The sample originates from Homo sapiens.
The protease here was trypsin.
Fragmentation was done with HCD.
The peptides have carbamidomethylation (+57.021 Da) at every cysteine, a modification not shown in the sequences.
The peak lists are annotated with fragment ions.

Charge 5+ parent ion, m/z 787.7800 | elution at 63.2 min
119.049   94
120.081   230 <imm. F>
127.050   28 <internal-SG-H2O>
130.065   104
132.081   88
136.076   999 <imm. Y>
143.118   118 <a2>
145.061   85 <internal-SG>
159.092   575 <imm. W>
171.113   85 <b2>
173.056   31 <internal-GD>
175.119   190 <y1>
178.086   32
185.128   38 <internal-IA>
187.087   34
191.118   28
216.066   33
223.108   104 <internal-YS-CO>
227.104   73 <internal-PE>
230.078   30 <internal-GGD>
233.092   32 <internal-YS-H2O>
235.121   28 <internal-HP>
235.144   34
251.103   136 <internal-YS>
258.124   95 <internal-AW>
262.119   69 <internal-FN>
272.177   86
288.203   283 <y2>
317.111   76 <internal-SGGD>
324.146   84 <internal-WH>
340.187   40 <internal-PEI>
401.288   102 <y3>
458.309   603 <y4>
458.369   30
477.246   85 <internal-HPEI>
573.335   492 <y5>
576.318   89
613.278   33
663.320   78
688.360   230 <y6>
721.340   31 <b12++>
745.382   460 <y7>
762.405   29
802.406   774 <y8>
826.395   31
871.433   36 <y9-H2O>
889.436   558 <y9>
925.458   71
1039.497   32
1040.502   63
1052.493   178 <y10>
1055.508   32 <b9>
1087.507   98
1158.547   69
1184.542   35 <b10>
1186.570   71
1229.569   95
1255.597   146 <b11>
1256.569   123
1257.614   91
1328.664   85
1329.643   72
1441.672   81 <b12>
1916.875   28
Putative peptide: VASWQAHQFEAWIAAFNYWHPEIVYSGGDDGLLR with an M+1 precursor (70%) or VASWQAHQFEAWIAAFN[Deamidated]YWHPEIVYSGGDDGLLR (20%)
A deamidated peptide is hard to tell from a heavier isotope of the unmodified one.
Protein's organism: Homo sapiens | Precursor neutral mass: 3933.864 Da (M+1 peak)